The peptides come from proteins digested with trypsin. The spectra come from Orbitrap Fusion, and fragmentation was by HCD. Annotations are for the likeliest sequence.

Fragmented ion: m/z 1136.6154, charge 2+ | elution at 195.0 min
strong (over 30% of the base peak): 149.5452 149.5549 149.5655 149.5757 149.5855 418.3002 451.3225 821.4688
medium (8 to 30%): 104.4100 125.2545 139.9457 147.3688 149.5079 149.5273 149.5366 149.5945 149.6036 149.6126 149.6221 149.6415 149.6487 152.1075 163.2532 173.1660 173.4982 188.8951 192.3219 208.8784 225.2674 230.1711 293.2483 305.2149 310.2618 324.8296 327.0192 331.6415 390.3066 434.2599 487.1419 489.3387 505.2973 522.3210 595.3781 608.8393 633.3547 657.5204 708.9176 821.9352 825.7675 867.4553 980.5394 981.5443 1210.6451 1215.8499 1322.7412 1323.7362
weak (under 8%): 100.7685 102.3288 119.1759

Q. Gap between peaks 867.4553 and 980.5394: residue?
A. Observed 113.0841, residue mass 113.0841, matched to leucine or isoleucine (L/I).

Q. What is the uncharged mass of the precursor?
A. In daltons, 2271.216, from (m/z − 1.00728) × 2.

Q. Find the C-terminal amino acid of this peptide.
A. K = lysine.

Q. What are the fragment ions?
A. 305.2149 is whole tag; 434.2599 is b1; 451.3225 is y1; 505.2973 is b2; 595.3781 is y3; 633.3547 is b3; 821.4688 is y5; 867.4553 is b5; 980.5394 is b6; 1322.7412 is b10; 1323.7362 is b10 iso1

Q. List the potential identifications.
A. [TMTpro]-EAQSFISAAIEPESGK[TMTpro] (0.99)

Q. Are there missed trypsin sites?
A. The peptide contains none.